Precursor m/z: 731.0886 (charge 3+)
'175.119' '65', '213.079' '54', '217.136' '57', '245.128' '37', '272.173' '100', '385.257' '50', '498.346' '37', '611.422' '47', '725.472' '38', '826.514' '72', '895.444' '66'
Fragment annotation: 175.119 y1, 272.173 y2, 385.257 y3, 498.346 y4, 611.422 y5, 725.472 y6, 826.514 y7, 895.444 b8, 217.136 int PF-CO, 245.128 int PF
Sequence: TMQVNHLAPFLLTNLLLPR (fairly confident)
Modifications: none | Molecular formula: C101H167N27O25S | Precursor mass error: +4.2 ppm | Bond coverage: 8 of 18 | Neutral mass: 2190.244 Da | Order taken from the database: T1-A8, P9-L12

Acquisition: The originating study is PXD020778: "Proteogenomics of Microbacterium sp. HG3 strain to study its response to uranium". Taxon: Microbacterium sp. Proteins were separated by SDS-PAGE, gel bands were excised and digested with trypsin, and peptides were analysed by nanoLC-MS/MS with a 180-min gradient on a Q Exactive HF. The sample: strain: HG3. Peptides were produced with trypsin as the protease. The spectra were recorded on Q Exactive HF.